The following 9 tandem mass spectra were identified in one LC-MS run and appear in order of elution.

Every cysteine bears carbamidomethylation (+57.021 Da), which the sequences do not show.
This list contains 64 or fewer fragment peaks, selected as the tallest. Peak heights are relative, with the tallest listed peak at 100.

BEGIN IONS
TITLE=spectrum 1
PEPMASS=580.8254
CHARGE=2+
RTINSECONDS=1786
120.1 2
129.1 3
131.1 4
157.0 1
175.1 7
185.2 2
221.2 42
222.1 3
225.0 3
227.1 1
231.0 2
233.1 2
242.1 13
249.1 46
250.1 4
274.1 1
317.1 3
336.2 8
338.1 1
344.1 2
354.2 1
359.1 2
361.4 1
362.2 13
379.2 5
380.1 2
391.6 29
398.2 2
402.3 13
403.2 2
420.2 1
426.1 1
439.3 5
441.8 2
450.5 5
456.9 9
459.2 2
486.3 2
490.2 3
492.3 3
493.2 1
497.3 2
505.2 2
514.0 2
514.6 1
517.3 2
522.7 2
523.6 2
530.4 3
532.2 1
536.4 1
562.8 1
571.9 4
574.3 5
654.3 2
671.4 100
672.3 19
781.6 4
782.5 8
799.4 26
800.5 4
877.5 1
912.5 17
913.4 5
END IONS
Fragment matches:
ion	m/z
y1	175.1
y3	402.3
y5	574.3
y6	671.4
y6^2	336.2
y7	799.4
y8	912.5
y8^2	456.9
y9^2	530.4
b2	249.1
b3	362.2
b4	490.2
y6-17	654.3
y7-18	781.6
y7-17	782.5
a2	221.2
parent-18^2	571.9
imm(F)	120.1
y3+i	403.2
y6+i	672.3
y7+i	800.5
y8+i	913.4
Top candidate: TFIQPGDKVR, firm

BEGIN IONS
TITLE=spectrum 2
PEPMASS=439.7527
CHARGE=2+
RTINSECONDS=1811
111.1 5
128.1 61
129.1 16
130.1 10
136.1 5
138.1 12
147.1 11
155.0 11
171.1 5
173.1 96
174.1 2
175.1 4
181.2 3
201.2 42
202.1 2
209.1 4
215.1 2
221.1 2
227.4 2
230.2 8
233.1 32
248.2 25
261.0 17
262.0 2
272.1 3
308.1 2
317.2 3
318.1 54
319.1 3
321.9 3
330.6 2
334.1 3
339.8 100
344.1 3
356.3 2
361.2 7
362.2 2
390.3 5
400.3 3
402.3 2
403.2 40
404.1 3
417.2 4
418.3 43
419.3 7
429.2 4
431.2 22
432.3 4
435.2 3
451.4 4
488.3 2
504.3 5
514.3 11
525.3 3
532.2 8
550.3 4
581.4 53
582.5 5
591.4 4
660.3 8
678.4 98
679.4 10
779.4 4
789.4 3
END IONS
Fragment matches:
ion	m/z
y1	147.1
y2	248.2
y3	361.2
y4	418.3
y5	581.4
y6	678.4
y6^2	339.8
y7	779.4
y7^2	390.3
b2	201.2
y2-18	230.2
y4-18	400.3
y6-18	660.3
a2	173.1
imm(Y)	136.1
y3+i	362.2
y4+i	419.3
y5+i	582.5
y6+i	679.4
Top candidate: VTPYGITK, firm

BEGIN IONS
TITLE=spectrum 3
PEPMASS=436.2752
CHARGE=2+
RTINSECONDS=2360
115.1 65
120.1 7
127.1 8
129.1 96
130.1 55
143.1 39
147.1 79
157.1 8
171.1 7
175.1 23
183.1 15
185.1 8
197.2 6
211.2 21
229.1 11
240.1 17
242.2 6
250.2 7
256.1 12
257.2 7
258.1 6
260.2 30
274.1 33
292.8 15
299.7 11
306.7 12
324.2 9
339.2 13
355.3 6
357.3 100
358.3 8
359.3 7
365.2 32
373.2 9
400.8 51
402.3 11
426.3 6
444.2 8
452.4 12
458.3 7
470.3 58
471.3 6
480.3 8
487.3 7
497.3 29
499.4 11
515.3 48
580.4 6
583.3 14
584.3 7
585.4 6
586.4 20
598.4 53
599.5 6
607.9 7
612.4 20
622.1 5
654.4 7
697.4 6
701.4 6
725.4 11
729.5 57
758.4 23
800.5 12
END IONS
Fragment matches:
ion	m/z
y1	147.1
y2	260.2
y3	357.3
y4	470.3
y5	598.4
y5^2	299.7
y6	729.5
y6^2	365.2
y7	800.5
y7^2	400.8
b2	143.1
b3	274.1
b4	402.3
b5	515.3
b6	612.4
b6^2	306.7
b7	725.4
y1-18	129.1
y2-18	242.2
y3-18	339.2
y4-18	452.4
b3-18	256.1
b5-18	497.3
a2	115.1
a5	487.3
a7	697.4
y3+i	358.3
y4+i	471.3
y5+i	599.5
Top candidate: AAMKLPIK, firm

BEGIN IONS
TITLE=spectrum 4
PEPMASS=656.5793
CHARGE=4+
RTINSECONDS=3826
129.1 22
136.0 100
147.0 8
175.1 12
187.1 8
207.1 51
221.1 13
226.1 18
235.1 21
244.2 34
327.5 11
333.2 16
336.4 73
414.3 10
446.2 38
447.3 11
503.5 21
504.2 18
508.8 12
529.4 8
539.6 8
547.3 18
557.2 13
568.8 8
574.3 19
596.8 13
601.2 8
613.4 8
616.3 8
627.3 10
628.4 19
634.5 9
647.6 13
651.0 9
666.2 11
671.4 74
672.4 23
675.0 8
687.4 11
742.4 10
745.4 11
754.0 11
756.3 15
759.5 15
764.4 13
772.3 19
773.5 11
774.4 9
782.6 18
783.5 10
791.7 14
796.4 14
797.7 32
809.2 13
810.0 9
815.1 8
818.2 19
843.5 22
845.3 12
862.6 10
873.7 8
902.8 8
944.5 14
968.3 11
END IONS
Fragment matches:
ion	m/z
y1	175.1
y3	333.2
y4	446.2
y5	574.3
y6	671.4
y6^2	336.4
y7	772.3
y8	843.5
y9	944.5
y10^2	529.4
y16^2	845.3
b2	221.1
b6-18	666.2
imm(Y)	136.0
y4+i	447.3
y6+i	672.4
y7+i	773.5
Top candidate: YGQGYDHNFALDKGLTATPQLSAR, firm

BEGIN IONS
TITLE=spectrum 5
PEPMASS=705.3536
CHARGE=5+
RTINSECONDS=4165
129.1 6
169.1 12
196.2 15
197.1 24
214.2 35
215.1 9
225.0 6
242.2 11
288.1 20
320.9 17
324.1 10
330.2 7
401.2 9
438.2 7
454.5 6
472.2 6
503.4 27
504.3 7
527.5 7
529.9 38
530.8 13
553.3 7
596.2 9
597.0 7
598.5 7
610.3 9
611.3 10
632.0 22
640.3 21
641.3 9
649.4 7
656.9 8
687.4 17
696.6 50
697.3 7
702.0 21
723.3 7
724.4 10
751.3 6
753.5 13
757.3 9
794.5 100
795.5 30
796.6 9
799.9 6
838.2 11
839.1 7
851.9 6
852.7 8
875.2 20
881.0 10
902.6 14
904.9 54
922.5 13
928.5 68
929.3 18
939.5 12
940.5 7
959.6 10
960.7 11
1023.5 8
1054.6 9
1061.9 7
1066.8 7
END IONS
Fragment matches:
ion	m/z
y5	503.4
y6	640.3
y6^2	320.9
y7	753.5
y8	939.5
y9	1054.6
y11^2	632.0
y20^3	757.3
y22^3	838.2
y23^3	881.0
y24^3	904.9
y25^3	928.5
b2	242.2
b4-18	438.2
b5-18	553.3
b6-18	610.3
b6-17	611.3
b7-17	724.4
a2	214.2
b13^2 or y12^2	696.6
y14^2 or b8-18	794.5
parent-18^5	702.0
y5+i	504.3
y6+i	641.3
y8+i	940.5
Top candidate: QIVDDGLAAQDQHSKLTDPVEAHDWLHGSLAR, firm

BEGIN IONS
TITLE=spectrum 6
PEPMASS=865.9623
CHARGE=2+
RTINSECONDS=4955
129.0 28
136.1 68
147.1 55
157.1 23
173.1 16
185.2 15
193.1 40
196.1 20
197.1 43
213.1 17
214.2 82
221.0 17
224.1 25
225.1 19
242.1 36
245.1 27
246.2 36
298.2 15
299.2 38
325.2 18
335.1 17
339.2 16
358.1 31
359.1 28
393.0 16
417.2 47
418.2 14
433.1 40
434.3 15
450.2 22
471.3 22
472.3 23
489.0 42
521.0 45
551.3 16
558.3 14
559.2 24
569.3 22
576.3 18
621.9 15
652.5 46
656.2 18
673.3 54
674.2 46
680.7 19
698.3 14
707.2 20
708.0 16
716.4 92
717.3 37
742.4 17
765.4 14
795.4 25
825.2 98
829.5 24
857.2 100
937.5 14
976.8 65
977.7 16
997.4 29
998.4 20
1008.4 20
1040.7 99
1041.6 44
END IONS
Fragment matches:
ion	m/z
y1	147.1
y2	246.2
y6	716.4
y7	829.5
y9	1040.7
y9^2	521.0
b2	242.1
b3	299.2
b5	576.3
b2-18	224.1
b5-18	558.3
b5-17	559.2
b6-18	673.3
b9-18	997.4
a2	214.2
y4 or y8^2	472.3
parent-18^2	857.2
imm(Y)	136.1
y6+i	717.3
y9+i	1041.6
Top candidate: QLGYNDPNLPM(+15.99)LIVK, firm

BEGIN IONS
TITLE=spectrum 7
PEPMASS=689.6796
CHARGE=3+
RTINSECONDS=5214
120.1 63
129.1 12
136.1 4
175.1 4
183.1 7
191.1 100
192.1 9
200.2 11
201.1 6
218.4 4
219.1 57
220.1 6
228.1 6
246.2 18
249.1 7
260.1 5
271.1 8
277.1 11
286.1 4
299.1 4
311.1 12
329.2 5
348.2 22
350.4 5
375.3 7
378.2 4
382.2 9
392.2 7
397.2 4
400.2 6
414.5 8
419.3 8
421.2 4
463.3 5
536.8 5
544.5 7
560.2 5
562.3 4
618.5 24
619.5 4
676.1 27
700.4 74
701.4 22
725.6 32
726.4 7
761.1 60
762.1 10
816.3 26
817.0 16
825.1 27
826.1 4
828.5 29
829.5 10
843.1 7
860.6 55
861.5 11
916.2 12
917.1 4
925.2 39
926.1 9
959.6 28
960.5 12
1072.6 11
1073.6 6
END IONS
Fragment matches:
ion	m/z
y1	175.1
y2	246.2
y3	375.3
y6	700.4
y7	828.5
y8	959.6
y9	1072.6
y9^2	536.8
y10^2	618.5
y11^2	676.1
y12^2	725.6
y13^2	761.1
y14^2	825.1
y15^2	860.6
y16^2	925.2
b2	219.1
b3	348.2
b4	419.3
y2-18	228.1
y16-18^2	916.2
a2	191.1
imm(F)	120.1
imm(Y)	136.1
y6+i	701.4
y7+i	829.5
y8+i	960.5
y9+i	1073.6
Top candidate: AFEAQAVDYLMKPVEEAR, firm

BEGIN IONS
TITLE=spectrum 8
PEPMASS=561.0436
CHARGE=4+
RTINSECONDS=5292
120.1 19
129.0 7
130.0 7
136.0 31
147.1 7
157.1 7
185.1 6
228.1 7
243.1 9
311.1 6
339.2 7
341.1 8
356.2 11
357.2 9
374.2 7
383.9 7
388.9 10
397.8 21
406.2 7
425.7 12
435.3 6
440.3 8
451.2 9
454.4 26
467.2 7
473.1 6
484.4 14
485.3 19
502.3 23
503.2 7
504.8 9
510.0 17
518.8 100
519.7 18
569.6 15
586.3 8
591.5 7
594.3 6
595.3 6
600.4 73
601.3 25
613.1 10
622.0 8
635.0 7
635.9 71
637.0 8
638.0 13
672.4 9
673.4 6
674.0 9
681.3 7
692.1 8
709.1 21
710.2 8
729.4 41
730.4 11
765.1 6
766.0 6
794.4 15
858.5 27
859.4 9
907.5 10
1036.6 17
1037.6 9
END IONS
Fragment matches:
ion	m/z
y1	147.1
y3	374.2
y4	502.3
y5	601.3
y6	672.4
y7	729.4
y8	858.5
b5	681.3
b5^2	341.1
b6	794.4
b6^2	397.8
b7	907.5
b7^2	454.4
b8	1036.6
b8^2	518.8
b9^2	600.4
b10^2	635.9
y1-18	129.0
y4-18	484.4
y4-17	485.3
y11-18^2	594.3
b3-17	406.2
b9-18^2	591.5
imm(Y)	136.0
y4+i	503.2
y7+i	730.4
y8+i	859.4
b8+i	1037.6
Top candidate: ERHEELIEYAIEGAVQQVK, firm

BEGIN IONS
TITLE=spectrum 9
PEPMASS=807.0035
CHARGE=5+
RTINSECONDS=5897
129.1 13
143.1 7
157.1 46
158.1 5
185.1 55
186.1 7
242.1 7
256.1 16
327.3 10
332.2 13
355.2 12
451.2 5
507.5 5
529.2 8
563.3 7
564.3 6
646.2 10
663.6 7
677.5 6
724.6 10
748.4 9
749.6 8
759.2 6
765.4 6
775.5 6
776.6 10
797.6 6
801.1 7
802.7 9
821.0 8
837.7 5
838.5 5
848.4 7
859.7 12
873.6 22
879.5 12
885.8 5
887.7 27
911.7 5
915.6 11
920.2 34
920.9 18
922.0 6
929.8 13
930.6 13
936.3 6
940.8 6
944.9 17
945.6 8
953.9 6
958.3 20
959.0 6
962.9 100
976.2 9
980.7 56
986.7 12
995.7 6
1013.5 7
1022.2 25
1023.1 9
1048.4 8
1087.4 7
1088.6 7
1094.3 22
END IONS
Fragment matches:
ion	m/z
y3	332.2
y7	775.5
y9	1013.5
y19^2	1022.2
y20^3	724.6
y24^3	879.5
y28^3	1048.4
b2	185.1
b3	256.1
b4	355.2
b20^2	1087.4
a2	157.1
a4 or b7^2	327.3
Top candidate: IAAVLQGVHDNYDTDTFKALIAASCELTHTKAEDGQK, firm

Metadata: The study's record names Rhizobium sp. Leaf68 and Sphingomonas sp. Leaf257. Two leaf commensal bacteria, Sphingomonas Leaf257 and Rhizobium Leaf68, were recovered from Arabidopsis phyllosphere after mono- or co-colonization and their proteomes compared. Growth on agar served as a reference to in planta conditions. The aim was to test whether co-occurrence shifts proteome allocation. Protease: trypsin. Peptides were fragmented with HCD and the spectra were recorded on Orbitrap Fusion. Expect fragment mass errors of up to 0.5 m/z.